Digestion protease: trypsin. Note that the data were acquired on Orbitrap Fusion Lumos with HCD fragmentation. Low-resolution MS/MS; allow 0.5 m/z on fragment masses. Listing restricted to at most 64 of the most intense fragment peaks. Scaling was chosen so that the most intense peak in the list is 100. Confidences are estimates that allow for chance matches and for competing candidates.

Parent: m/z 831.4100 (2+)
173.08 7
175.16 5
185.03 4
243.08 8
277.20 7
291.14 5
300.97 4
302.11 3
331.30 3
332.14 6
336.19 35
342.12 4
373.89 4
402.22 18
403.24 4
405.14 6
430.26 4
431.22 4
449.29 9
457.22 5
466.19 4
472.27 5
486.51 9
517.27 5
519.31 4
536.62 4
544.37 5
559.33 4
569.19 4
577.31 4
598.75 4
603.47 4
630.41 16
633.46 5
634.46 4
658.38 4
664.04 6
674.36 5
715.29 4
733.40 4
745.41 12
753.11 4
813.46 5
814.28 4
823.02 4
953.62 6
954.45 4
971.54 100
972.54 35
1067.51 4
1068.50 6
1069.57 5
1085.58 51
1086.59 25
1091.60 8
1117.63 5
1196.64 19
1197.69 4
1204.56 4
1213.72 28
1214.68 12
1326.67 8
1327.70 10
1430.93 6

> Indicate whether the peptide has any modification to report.
Negative.

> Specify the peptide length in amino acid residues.
A total of 15 residues.

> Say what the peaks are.
175.16	y1
402.22	y4
517.27	y5
630.41	y6
745.41	y7
971.54	y9
486.51	y9++
1085.58	y10
1213.72	y11
1326.67	y12
664.04	y12++
173.08	b2
336.19	b3
449.29	b4
577.31	b5
1067.51	y10-H2O
1068.50	y10-NH3
1196.64	y11-NH3
431.22	b4-H2O
559.33	b5-H2O
674.36	b6-NH3
1117.63	a10
403.24	y4 isotope
972.54	y9 isotope
1069.57	y10-NH3 isotope
1086.59	y10 isotope
1197.69	y11-NH3 isotope
1214.68	y11 isotope

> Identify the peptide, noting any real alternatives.
#1 TAYLQNPEDIDGGIR (firm)

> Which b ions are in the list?
b2, b3, b4 and b5.

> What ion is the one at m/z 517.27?
The ion y5 gives the peak at m/z 517.27; it corresponds to the last 5 residues (DGGIR), charge 1+.

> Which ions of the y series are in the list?
y1, y4, y5, y6, y7, y9, y10, y11 and y12.

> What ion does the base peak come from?
The identity of the m/z 971.54 peak is y9: the last 9 residues (PEDIDGGIR), charge 1+.